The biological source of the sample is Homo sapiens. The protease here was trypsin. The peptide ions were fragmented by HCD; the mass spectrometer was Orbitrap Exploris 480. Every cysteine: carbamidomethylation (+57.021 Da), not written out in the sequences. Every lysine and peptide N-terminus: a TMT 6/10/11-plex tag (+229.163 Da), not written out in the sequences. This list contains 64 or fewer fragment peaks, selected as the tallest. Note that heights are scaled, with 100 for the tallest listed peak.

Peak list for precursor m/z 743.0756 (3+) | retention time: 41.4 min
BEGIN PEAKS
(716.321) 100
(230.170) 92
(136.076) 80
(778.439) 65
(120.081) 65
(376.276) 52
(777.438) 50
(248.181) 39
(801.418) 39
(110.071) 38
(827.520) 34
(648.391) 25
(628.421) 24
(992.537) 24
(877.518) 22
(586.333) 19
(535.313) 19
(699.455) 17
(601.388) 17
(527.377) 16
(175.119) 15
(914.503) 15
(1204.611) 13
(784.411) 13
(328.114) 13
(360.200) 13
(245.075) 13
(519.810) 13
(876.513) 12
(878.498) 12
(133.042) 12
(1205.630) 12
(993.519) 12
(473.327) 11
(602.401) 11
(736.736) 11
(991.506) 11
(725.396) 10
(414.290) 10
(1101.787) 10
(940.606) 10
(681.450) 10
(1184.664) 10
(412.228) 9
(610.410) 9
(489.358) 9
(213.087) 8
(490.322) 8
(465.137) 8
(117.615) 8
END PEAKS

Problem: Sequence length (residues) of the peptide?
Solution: 19 amino acid residues.

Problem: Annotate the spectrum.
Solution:
y1+	175.119
cleaved tag	230.170
b2+	414.290
b3+	527.377
y5+	586.333
b4-H2O+	610.410
b4+	628.421
b5-H2O+	681.450
b5+	699.455
y8+	801.418
b6+	827.520
y9+	914.503
b7+	940.606
b9+	1184.664

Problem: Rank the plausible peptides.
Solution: AILTAQLDEELGGTPVQSR
How sure: high

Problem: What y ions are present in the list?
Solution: y1, y5, y8 and y9.

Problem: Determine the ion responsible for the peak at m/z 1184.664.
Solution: Ion b9+ is the peak at m/z 1184.664: the first 9 residues (AILTAQLDE), charge 1+.

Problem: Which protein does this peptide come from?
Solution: Gelsolin (GSN, P06396), residues 507 to 525.